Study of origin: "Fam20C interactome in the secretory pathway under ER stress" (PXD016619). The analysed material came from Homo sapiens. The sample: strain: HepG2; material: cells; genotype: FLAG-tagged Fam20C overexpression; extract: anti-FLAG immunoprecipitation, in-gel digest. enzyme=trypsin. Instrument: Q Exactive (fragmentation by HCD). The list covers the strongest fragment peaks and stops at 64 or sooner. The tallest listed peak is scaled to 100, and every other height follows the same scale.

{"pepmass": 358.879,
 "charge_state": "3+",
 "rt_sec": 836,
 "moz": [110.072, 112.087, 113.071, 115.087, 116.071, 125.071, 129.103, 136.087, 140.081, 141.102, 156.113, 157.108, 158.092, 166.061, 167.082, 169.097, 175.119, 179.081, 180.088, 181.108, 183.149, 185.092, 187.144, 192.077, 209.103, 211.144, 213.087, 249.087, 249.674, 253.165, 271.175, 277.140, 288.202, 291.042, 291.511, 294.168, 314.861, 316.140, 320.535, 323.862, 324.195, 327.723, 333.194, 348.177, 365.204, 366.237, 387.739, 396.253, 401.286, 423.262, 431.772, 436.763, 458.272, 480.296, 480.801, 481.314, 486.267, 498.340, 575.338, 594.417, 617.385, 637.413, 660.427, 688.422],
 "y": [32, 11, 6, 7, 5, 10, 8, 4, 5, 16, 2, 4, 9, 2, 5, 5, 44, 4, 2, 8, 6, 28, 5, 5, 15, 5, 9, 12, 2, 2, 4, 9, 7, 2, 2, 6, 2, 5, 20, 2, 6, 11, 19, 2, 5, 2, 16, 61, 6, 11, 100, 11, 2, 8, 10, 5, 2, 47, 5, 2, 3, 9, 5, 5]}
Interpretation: DPAHRPLLR
Estimated confidence: 99%
PTMs: none; Molecular formula: C47H79N17O12; Calculated monoisotopic mass: 1073.6094 Da; Cleavages seen: 8 of 8; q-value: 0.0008; Peptide ends: one end was not made by the enzyme; Order taken from the database: none
Annotated peaks:
- 110.072: imm. H
- 112.087: imm. R-NH3
- 141.102: internal PA-CO
- 157.108: y1-H2O
- 158.092: y1-NH3
- 169.097: internal PA
- 175.119: y1
- 181.108: internal AH-CO
- 183.149: internal PL-CO
- 185.092: a2
- 209.103: internal AH
- 211.144: internal PL
- 213.087: b2
- 249.674: y4^2
- 271.175: y2-NH3
- 288.202: y2
- 294.168: internal HR
- 320.535: y8^3
- 327.723: y5^2
- 365.204: internal AHR
- 387.739: y6-NH3^2
- 396.253: y6^2
- 401.286: y3
- 423.262: y7-NH3^2
- 431.772: y7^2
- 480.296: y8^2
- 481.314: y4-NH3
- 498.340: y4
- 637.413: y5-NH3